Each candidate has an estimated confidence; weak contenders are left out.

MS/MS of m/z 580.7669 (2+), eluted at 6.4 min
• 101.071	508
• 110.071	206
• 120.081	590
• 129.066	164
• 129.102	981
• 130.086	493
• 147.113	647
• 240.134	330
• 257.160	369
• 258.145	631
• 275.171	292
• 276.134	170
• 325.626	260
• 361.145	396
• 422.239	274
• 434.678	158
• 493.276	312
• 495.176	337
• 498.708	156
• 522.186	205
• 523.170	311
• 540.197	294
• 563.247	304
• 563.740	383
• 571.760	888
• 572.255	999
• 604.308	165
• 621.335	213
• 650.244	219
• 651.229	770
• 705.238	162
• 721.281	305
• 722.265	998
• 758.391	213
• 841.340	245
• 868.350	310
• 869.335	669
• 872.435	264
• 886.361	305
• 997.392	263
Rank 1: QC[Carbamidomethyl]NHQAFQK, 0.99
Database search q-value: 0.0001
Protein's organism: Homo sapiens
Measured neutral mass: 1159.519 Da
Order taken from the database: Q1-C2
Explained peaks:
* 101.071 = a1
* 110.071 = imm H
* 120.081 = imm F
* 129.102 = y1-H2O
* 130.086 = y1-NH3
* 147.113 = y1
* 257.160 = y2-H2O
* 258.145 = y2-NH3
* 275.171 = y2
* 276.134 = int. FQ
* 325.626 = b5-H2O++
* 361.145 = b6-H2O++
* 422.239 = y3
* 434.678 = b7-H2O++
* 493.276 = y4
* 498.708 = b8-H2O++
* 522.186 = b4-H2O
* 523.170 = b4-NH3
* 540.197 = b4
* 571.760 = precursor-H2O++
* 572.255 = precursor-NH3++
* 604.308 = y5-NH3
* 621.335 = y5
* 650.244 = b5-H2O
* 651.229 = b5-NH3
* 721.281 = b6-H2O
* 722.265 = b6-NH3
* 758.391 = y6
* 868.350 = b7-H2O
* 869.335 = b7-NH3
* 872.435 = y7
* 886.361 = b7
* 997.392 = b8-NH3

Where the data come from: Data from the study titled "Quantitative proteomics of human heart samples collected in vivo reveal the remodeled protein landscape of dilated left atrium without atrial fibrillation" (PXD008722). The sample comes from Homo sapiens. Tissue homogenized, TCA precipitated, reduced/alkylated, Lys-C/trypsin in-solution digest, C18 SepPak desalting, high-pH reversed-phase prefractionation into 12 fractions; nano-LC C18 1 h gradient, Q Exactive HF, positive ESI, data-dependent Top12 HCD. Conditions of this sample: material: right atrium biopsy; clinical group: mitral valve regurgitation; fraction: 2. Proteins were subjected to digestion with trypsin. For these spectra the fragmentation method was HCD.